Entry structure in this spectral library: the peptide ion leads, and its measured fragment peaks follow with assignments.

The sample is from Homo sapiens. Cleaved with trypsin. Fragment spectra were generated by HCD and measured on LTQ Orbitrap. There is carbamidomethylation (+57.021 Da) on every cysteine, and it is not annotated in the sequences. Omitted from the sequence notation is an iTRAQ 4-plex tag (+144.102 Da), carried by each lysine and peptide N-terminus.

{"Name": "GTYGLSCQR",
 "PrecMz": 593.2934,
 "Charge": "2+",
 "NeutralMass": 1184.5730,
 "ms2": [
  {"productMz": 101.088, "i": 273},
  {"productMz": 136.076, "i": 168, "label": "immonium Y"},
  {"productMz": 145.109, "i": 419, "label": "tag ion"},
  {"productMz": 155.082, "i": 163},
  {"productMz": 171.076, "i": 207},
  {"productMz": 174.135, "i": 243, "label": "a(1)"},
  {"productMz": 175.119, "i": 220, "label": "y(1)"},
  {"productMz": 202.130, "i": 240, "label": "b(1)"},
  {"productMz": 291.215, "i": 999},
  {"productMz": 303.178, "i": 280, "label": "b(2)"},
  {"productMz": 362.251, "i": 362},
  {"productMz": 394.220, "i": 196},
  {"productMz": 402.247, "i": 193},
  {"productMz": 422.215, "i": 160},
  {"productMz": 438.247, "i": 466, "label": "a(3)"},
  {"productMz": 444.222, "i": 352},
  {"productMz": 456.749, "i": 556},
  {"productMz": 466.241, "i": 228, "label": "b(3)"},
  {"productMz": 477.280, "i": 406},
  {"productMz": 522.282, "i": 174},
  {"productMz": 523.261, "i": 449, "label": "b(4)"},
  {"productMz": 529.309, "i": 403},
  {"productMz": 550.240, "i": 434, "label": "y(4)"},
  {"productMz": 584.288, "i": 632, "label": "p-H2O++"},
  {"productMz": 586.331, "i": 582},
  {"productMz": 600.312, "i": 620},
  {"productMz": 608.351, "i": 177, "label": "a(5)"},
  {"productMz": 636.346, "i": 234, "label": "b(5)"},
  {"productMz": 645.370, "i": 266},
  {"productMz": 663.323, "i": 212, "label": "y(5)"},
  {"productMz": 687.379, "i": 288},
  {"productMz": 696.330, "i": 175},
  {"productMz": 697.365, "i": 164},
  {"productMz": 720.346, "i": 752, "label": "y(6)"},
  {"productMz": 724.324, "i": 288},
  {"productMz": 784.431, "i": 287},
  {"productMz": 799.367, "i": 185},
  {"productMz": 815.439, "i": 249},
  {"productMz": 883.412, "i": 177, "label": "b(7)"},
  {"productMz": 1041.479, "i": 255}
]}
Conf.: 0.99

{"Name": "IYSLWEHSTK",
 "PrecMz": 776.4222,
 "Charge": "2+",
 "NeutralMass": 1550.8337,
 "ms2": [
  {"productMz": 100.084, "i": 74},
  {"productMz": 101.087, "i": 321},
  {"productMz": 103.054, "i": 185},
  {"productMz": 110.071, "i": 568, "label": "immonium H"},
  {"productMz": 120.081, "i": 294},
  {"productMz": 122.071, "i": 79},
  {"productMz": 130.065, "i": 195},
  {"productMz": 132.080, "i": 114},
  {"productMz": 136.075, "i": 189, "label": "immonium Y"},
  {"productMz": 145.109, "i": 693, "label": "tag ion"},
  {"productMz": 148.881, "i": 138},
  {"productMz": 159.091, "i": 102, "label": "immonium W"},
  {"productMz": 163.119, "i": 255},
  {"productMz": 167.093, "i": 377},
  {"productMz": 168.076, "i": 87},
  {"productMz": 170.060, "i": 76},
  {"productMz": 175.118, "i": 81},
  {"productMz": 235.118, "i": 91},
  {"productMz": 249.098, "i": 73},
  {"productMz": 258.193, "i": 170, "label": "b(1)"},
  {"productMz": 291.214, "i": 846, "label": "y(1)"},
  {"productMz": 374.251, "i": 83, "label": "y(2)-H2O"},
  {"productMz": 388.267, "i": 114},
  {"productMz": 390.279, "i": 88},
  {"productMz": 392.262, "i": 686, "label": "y(2)"},
  {"productMz": 402.246, "i": 113},
  {"productMz": 421.255, "i": 134, "label": "b(2)"},
  {"productMz": 428.711, "i": 71},
  {"productMz": 444.256, "i": 68},
  {"productMz": 479.294, "i": 999, "label": "y(3)"},
  {"productMz": 490.277, "i": 842, "label": "b(3)-H2O"},
  {"productMz": 508.287, "i": 178, "label": "b(3)"},
  {"productMz": 598.340, "i": 139, "label": "y(4)-H2O"},
  {"productMz": 603.361, "i": 434, "label": "b(4)-H2O"},
  {"productMz": 616.352, "i": 682, "label": "y(4)"},
  {"productMz": 662.324, "i": 109},
  {"productMz": 727.386, "i": 106, "label": "y(5)-H2O"},
  {"productMz": 745.395, "i": 199, "label": "y(5)"},
  {"productMz": 767.416, "i": 106, "label": "p-H2O++"},
  {"productMz": 931.475, "i": 140, "label": "y(6)"}
]}
Conf.: 0.99

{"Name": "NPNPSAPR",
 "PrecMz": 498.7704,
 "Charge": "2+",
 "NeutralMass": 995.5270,
 "ms2": [
  {"productMz": 101.087, "i": 31},
  {"productMz": 140.082, "i": 49},
  {"productMz": 143.082, "i": 32},
  {"productMz": 145.109, "i": 376, "label": "tag ion"},
  {"productMz": 158.092, "i": 34, "label": "y(1)-NH3"},
  {"productMz": 171.076, "i": 27},
  {"productMz": 175.119, "i": 46, "label": "y(1)"},
  {"productMz": 202.131, "i": 34},
  {"productMz": 212.103, "i": 34},
  {"productMz": 214.131, "i": 56},
  {"productMz": 226.118, "i": 77},
  {"productMz": 231.157, "i": 76, "label": "a(1)"},
  {"productMz": 255.145, "i": 40, "label": "y(2)-NH3"},
  {"productMz": 259.152, "i": 267, "label": "b(1)"},
  {"productMz": 272.172, "i": 27, "label": "y(2)"},
  {"productMz": 291.215, "i": 196},
  {"productMz": 319.654, "i": 142},
  {"productMz": 348.237, "i": 160},
  {"productMz": 396.186, "i": 33, "label": "int. PNPS"},
  {"productMz": 398.700, "i": 31},
  {"productMz": 403.219, "i": 30},
  {"productMz": 412.226, "i": 42, "label": "y(4)-H2O"},
  {"productMz": 429.222, "i": 176},
  {"productMz": 458.248, "i": 160},
  {"productMz": 461.284, "i": 920},
  {"productMz": 469.726, "i": 61},
  {"productMz": 470.250, "i": 94, "label": "b(3)"},
  {"productMz": 486.243, "i": 657},
  {"productMz": 527.293, "i": 334, "label": "y(5)"},
  {"productMz": 558.337, "i": 424},
  {"productMz": 599.292, "i": 33},
  {"productMz": 615.358, "i": 396},
  {"productMz": 628.318, "i": 32},
  {"productMz": 641.336, "i": 65, "label": "y(6)"},
  {"productMz": 656.312, "i": 561},
  {"productMz": 699.342, "i": 29},
  {"productMz": 726.391, "i": 96},
  {"productMz": 738.389, "i": 999, "label": "y(7)"},
  {"productMz": 852.432, "i": 202},
  {"productMz": 864.404, "i": 37}
]}
Conf.: 0.99